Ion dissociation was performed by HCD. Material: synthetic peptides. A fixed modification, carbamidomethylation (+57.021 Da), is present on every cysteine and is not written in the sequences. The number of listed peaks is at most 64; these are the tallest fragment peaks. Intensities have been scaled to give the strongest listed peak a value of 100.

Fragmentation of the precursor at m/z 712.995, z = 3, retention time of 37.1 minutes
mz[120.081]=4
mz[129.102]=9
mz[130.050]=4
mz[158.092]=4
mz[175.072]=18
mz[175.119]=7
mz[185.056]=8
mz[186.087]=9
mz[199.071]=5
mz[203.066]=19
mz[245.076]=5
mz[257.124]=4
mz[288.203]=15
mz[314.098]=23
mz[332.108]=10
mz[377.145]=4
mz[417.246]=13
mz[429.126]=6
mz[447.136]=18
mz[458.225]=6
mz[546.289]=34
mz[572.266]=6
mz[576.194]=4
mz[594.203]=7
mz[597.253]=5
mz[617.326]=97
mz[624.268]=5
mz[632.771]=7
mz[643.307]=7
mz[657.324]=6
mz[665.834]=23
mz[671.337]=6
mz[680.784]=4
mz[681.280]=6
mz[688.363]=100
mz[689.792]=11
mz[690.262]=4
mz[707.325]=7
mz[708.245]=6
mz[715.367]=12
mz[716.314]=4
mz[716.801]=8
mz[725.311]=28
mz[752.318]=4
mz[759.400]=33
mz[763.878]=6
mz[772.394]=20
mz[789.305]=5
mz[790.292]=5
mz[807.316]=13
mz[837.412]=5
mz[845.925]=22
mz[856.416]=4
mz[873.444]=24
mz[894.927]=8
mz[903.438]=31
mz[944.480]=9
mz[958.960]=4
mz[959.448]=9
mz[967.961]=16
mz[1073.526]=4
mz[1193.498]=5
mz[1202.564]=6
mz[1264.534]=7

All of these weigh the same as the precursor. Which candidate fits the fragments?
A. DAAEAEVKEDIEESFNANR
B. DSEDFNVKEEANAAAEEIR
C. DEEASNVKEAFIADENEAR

DSEDFNVKEEANAAAEEIR, option B. b and y ions matched in the spectrum: 1 for A, 29 for B and 2 for C.

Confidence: confident
Fragment assignments:
y6	688.36
y5	617.33
y4	546.29
y7	759.40
y16^2+	903.44
b13^2+	725.31
y8	873.44
y12^2+	665.83
b3-H2O	314.10
y15^2+	845.93
y14^2+	772.39
b2	203.07
a2	175.07
b4	447.14
y17^2+	967.96
y2	288.20
b7	807.32
y3	417.25
y13^2+	715.37
b12^2+	689.79
b3	332.11
y9	944.48
int AN	186.09
y17-NH3^2+	959.45
b13-NH3^2+	716.80
y16-NH3^2+	894.93
b2-H2O	185.06
b5	594.20
y1	175.12
prec-NH3^3+	707.33
b11	1264.53
b11^2+	632.77
y14-NH3^2+	763.88
y6-NH3	671.34
b4-H2O	429.13
b12-NH3^2+	681.28
y11	1202.56
b6	708.25
y12-NH3^2+	657.32
int KEEA	458.23
b7-NH3	790.29
b10	1193.50
y15-NH3^2+	837.41
b10^2+	597.25
int ED	245.08
b7-H2O	789.31
immonium F	120.08
int ANA	257.12
b5-H2O	576.19
y8-NH3	856.42
y10	1073.53
y1-NH3	158.09
b14-NH3^2+	752.32
b12-H2O^2+	680.78
y17-H2O^2+	958.96
int DFN	377.15